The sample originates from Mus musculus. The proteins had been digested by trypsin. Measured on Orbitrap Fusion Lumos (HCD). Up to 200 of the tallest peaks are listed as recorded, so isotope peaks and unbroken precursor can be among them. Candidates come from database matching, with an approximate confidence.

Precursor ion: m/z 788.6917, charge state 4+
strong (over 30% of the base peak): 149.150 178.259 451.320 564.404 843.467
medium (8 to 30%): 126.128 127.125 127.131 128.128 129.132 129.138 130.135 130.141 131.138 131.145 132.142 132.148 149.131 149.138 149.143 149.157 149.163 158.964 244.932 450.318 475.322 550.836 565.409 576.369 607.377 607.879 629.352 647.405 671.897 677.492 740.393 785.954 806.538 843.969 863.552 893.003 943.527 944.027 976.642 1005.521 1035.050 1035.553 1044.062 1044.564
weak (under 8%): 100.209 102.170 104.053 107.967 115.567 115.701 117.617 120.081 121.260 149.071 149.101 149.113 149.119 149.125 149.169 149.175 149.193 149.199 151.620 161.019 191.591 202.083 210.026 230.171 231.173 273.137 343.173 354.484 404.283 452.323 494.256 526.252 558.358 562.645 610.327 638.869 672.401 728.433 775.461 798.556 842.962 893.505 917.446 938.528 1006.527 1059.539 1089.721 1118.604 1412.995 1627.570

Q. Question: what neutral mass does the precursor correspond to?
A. (m/z − 1.00728) × 4 = 3150.738 Da.

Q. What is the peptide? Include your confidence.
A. (+304.21)-SEFK(+304.21)LELDDVTSNMEQIIK(+304.21)
Conf.: 99%
Alternative assignments: none found

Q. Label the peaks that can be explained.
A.
451.320 y1+
564.404 y2+
677.492 y3+
550.836 b4++
607.377 b5++
671.897 b6++
728.433 b7++
785.954 b8++
843.467 b9++
893.003 b10++
943.527 b11++
1044.062 b13++
1035.050 b13-H2O++
202.083 int. SN
104.053 imm(M)
120.081 imm(F)
126.128 reporter
127.125 reporter
127.131 reporter
128.128 reporter
129.132 reporter
129.138 reporter
130.135 reporter
130.141 reporter
131.138 reporter
131.145 reporter
132.142 reporter
132.148 reporter
452.323 y1+ iso1
565.409 y2+ iso1
607.879 b5++ iso1
672.401 b6++ iso1
843.969 b9++ iso1
893.505 b10++ iso1
944.027 b11++ iso1
1035.553 b13-H2O++ iso1
1044.564 b13++ iso1
Probably mixed in: (+304.21)-VATAQDDITGDGTTSNVLIIGELLK(+304.21) (4+), giving b2+ 475.322, b3+ 576.369, b4+ 647.405, b5+ 775.461, y4+ 806.538, y5+ 863.552, y6+ 976.642, b7+ 1005.521, y7+ 1089.721, b8+ 1118.604